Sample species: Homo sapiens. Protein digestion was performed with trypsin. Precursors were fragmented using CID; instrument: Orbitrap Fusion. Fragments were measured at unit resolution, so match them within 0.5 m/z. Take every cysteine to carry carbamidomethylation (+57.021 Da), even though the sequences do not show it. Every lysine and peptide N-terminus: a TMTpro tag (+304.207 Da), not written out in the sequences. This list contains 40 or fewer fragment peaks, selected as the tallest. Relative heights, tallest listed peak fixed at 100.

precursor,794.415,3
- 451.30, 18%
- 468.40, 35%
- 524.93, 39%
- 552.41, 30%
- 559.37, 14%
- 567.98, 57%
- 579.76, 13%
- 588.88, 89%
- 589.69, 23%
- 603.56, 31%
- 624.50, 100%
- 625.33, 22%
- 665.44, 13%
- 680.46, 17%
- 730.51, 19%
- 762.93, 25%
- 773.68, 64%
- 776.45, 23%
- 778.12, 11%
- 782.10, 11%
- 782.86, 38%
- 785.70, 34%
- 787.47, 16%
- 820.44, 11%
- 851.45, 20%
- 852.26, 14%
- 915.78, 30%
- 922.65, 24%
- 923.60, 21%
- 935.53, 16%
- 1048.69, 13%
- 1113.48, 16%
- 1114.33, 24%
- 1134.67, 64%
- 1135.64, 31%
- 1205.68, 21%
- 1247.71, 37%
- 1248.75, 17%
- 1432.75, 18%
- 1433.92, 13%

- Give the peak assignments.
  451.30 y1; 552.41 y2; 680.46 y3; 922.65 y5; 1134.67 y7; 567.98 y7²⁺; 1205.68 y8; 603.56 y8²⁺; 820.44 b4; 935.53 b5; 468.40 b5²⁺; 1048.69 b6; 524.93 b6²⁺; 588.88 b7²⁺; 1247.71 b8; 624.50 b8²⁺; 730.51 b10²⁺; 787.47 b11²⁺; 851.45 b12²⁺; 915.78 b13²⁺; 665.44 b3-H2O; 579.76 b7-H2O²⁺; 1135.64 y7 isotope; 1248.75 b8 isotope

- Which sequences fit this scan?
  SQYHDLQAPDNQQTK (very strong, 99%)

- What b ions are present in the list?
  b4, b5, b6, b7, b8, b10, b11, b12 and b13.

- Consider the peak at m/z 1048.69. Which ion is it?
  It is b6 at m/z 1048.69: the first 6 residues (SQYHDL), charge 1+.

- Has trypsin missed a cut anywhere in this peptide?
  No, none.

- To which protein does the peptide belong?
  SH2 domain-containing protein 4A (SH2D4A, Q9H788), residues 129 to 143.